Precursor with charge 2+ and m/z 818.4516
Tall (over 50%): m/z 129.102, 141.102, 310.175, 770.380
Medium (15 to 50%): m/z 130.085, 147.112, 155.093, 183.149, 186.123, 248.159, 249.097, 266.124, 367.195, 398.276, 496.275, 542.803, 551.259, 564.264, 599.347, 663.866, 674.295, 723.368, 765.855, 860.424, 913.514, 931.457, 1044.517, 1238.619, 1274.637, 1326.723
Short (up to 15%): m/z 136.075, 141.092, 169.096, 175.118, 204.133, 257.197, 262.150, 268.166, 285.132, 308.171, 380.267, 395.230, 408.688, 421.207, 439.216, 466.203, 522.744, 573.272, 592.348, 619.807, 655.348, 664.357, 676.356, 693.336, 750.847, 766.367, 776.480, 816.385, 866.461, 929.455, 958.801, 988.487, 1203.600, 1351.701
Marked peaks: 129.102 [y1-H2O]; 130.085 [y1-NH3]; 136.075 [imm(Y)]; 147.112 [y1]; 186.123 [b1]; 257.197 [a2]; 266.124 [AHG internal]; 268.166 [b2-NH3]; 308.171 [IGH internal]; 310.175 [y2]; 380.267 [b3-H2O]; 398.276 [b3]; 421.207 [y3-H2O]; 439.216 [y3]; 542.803 [b10 2+]; 592.348 [b5]; 599.347 [b11 2+]; 619.807 [y11 2+]; 655.348 [b12-NH3 2+]; 663.866 [b12 2+]; 676.356 [y12 2+]; 723.368 [y6]; 776.480 [b7]; 860.424 [y7]; 931.457 [y8]; 1238.619 [y11]; 1326.723 [b12]; 1351.701 [y12]
Proposed sequence: [Carbamidomethyl]-KVIGHLAHGNLEYK
Confidence: leaning, 65%
Next best: K[Carbamidomethyl]VIGHLAHGNLEYK [doubtful, 25%]
Source protein: ATP synthase gamma chain (atpG, P0ABA8) | Residues: 51-64 | Neutral mass: 1634.889 Da

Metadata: Source organism: Escherichia coli. Proteolysis was carried out with trypsin. Instrument = Q Exactive; fragmentation = HCD.